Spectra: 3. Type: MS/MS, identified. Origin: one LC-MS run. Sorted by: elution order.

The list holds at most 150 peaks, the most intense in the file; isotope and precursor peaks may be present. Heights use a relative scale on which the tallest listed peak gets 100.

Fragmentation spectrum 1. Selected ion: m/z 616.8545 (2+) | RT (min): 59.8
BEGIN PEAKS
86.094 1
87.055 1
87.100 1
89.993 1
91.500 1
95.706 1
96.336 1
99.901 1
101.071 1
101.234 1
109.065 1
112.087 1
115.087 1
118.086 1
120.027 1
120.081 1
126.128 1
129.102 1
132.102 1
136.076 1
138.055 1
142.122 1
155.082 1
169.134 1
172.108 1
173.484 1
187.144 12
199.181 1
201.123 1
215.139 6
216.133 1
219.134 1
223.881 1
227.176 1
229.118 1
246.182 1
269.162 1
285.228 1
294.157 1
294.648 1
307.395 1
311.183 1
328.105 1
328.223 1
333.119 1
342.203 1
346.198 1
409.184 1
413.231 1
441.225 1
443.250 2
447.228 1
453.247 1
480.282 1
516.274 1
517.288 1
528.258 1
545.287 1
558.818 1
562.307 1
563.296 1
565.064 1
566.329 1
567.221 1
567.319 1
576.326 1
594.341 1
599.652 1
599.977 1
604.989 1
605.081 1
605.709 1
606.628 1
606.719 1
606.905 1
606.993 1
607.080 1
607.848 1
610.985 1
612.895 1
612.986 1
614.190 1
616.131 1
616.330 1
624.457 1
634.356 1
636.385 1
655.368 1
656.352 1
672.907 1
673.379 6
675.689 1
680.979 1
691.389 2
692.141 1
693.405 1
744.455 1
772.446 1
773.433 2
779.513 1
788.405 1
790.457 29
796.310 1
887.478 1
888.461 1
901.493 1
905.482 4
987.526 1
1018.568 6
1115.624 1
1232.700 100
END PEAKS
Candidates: {"TLLDPGRFSKV": "fairly high, 90%"}
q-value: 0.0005
Organism: Homo sapiens
Fragment assignments: y1 118.086, y2 246.182, y4 480.282, y5 636.385, y6 693.405, y7 790.457, y8 905.482, y8^2 453.247, y9 1018.568, y10^2 566.329, b2 215.139, b3 328.223, b4 443.250, b9 987.526, b10 1115.624, y7-H2O 772.446, y7-NH3 773.433, y8-H2O 887.478, y8-NH3 888.461, a2 187.144, precursor-H2O^2 607.848, precursor 1232.700, PGR internal 311.183, LLD internal 342.203, PGRFS internal 545.287, PGRFSK internal 673.379, imm. R-NH3 112.087, imm. F 120.081

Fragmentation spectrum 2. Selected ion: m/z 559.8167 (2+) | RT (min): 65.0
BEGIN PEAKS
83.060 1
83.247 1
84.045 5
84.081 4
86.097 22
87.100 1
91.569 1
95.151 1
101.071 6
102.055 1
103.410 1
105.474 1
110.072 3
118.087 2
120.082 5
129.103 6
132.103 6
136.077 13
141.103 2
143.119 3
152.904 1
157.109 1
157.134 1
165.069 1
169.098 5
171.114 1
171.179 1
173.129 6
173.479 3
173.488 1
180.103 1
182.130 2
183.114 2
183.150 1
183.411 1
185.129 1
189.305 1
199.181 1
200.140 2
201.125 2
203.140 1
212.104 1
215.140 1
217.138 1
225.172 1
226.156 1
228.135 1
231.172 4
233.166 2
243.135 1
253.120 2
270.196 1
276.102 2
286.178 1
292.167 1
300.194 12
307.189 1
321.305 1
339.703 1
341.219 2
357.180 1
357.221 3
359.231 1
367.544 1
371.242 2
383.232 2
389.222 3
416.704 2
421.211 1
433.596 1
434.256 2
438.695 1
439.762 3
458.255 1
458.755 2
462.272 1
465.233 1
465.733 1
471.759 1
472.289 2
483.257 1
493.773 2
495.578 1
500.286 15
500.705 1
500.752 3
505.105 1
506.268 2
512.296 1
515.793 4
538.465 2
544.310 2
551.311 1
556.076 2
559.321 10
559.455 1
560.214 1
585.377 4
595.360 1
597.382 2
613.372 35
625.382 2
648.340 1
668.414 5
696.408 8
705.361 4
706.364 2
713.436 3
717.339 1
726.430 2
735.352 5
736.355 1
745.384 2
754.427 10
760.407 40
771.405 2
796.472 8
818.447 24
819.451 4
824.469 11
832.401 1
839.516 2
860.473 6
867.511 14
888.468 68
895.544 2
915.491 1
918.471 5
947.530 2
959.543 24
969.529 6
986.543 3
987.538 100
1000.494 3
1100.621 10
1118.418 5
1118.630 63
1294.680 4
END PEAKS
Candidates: {"RITELM(ox)QVL": "high, 99%"}
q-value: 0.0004
Organism: Homo sapiens
Fragment assignments: y1 132.103, y2 231.172, y3 359.231, y4 506.268, b2 270.196, b3 371.242, b4 500.286, b5 613.372, b5^2 307.189, b6 760.407, b7 888.468, b8 987.538, y3-H2O 341.219, b4-NH3 483.257, b5-H2O 595.360, b6-CH4SO 696.408, b7-CH4SO 824.469, b8-H2O 969.529, a4 472.289, a5 585.377, a7 860.473, a8 959.543, precursor-NH3^2 551.311, precursor 1118.630, QV-CO internal 200.140, IT internal 215.140, QV internal 228.135, EL internal 243.135, M(ox)Q internal 276.102, imm. E-H2O 84.045, imm. L/I 86.097, imm. Q 101.071, imm. E 102.055, imm. L/I 13C 87.100

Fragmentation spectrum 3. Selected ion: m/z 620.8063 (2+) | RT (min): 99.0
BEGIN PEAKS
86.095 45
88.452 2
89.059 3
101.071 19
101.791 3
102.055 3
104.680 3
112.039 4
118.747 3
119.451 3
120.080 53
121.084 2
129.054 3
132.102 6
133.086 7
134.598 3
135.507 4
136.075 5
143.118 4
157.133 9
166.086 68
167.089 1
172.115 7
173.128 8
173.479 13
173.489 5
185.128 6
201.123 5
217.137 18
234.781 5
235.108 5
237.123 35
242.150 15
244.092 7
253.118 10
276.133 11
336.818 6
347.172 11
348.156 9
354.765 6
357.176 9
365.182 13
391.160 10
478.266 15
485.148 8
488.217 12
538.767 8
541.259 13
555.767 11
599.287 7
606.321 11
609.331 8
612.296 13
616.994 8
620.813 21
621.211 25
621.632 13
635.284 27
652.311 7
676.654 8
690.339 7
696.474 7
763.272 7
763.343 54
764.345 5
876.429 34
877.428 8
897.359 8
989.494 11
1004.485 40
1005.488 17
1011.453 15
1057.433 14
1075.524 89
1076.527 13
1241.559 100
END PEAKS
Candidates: {"MLQDFQIQAF": "high, 99%"}
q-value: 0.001
Organism: Homo sapiens
Fragment assignments: y1 166.086, y2 237.123, y3 365.182, y4 478.266, y5 606.321, b4 488.217, b5 635.284, b6 763.343, b7 876.429, b8 1004.485, b9 1075.524, y3-H2O 347.172, y3-NH3 348.156, a2 217.137, precursor-NH3^2 612.296, LQ internal 242.150, QD internal 244.092, FQ internal 276.133, LQD internal 357.176, QDF internal 391.160, imm. L/I 86.095, imm. Q 101.071, imm. F 120.080, imm. F 13C 121.084, y1 13C 167.089, b6 13C 764.345, b7 13C 877.428, b8 13C 1005.488, b9 13C 1076.527

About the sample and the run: Sample organism: Homo sapiens. Sample conditions: run type: fraction series; strain: SK-N-MC expressing HLA-A*02:01; material: cells; health: Ewing sarcoma; treatment: untreated; extract: HLA class I peptides (bb7.2 immunoprecipitation); fraction: 2. Take into account that no protease digestion was applied to these peptides. Instrument used: Orbitrap Fusion.